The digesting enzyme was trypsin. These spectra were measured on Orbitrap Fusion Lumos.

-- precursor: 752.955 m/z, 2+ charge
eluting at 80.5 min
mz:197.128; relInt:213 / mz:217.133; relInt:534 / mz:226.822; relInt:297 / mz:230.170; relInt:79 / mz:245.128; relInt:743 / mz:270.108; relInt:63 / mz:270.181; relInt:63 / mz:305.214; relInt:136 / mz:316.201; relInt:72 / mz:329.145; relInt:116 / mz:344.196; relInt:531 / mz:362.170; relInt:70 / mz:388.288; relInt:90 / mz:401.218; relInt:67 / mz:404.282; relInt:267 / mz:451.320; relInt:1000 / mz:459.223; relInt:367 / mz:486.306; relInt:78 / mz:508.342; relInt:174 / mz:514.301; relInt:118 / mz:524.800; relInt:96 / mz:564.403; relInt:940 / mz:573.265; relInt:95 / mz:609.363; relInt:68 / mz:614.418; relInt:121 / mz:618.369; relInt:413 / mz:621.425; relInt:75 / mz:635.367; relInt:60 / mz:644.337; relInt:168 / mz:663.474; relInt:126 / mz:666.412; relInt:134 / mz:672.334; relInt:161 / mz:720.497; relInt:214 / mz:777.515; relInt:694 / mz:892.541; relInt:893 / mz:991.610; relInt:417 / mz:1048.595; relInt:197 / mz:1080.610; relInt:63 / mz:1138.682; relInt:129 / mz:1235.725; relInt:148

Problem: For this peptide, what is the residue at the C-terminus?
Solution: Lysine (K)

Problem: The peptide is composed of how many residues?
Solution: 12 residues in total.

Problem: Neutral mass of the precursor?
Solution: Applying (m/z − 1.00728) × 2 yields 1503.895 Da.

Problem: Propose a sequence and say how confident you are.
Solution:
1. IGVPFVDGGVIK[+304.2071] | secure, 99%

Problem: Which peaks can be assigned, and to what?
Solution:
m/z 451.320: y1+
m/z 564.403: y2+
m/z 663.474: y3+
m/z 720.497: y4+
m/z 777.515: y5+
m/z 892.541: y6+
m/z 991.610: y7+
m/z 1138.682: y8+
m/z 1235.725: y9+
m/z 618.369: y9++
m/z 270.181: b3+
m/z 514.301: b5+
m/z 609.363: y9-H2O++
m/z 486.306: a5+
m/z 197.128: int VP
m/z 217.133: int PF-CO
m/z 245.128: int PF
m/z 329.145: int VDGG
m/z 344.196: int VPF
m/z 362.170: int FVD
m/z 401.218: int GVPF
m/z 459.223: int PFVD
m/z 573.265: int PFVDGG
m/z 305.214: tag ion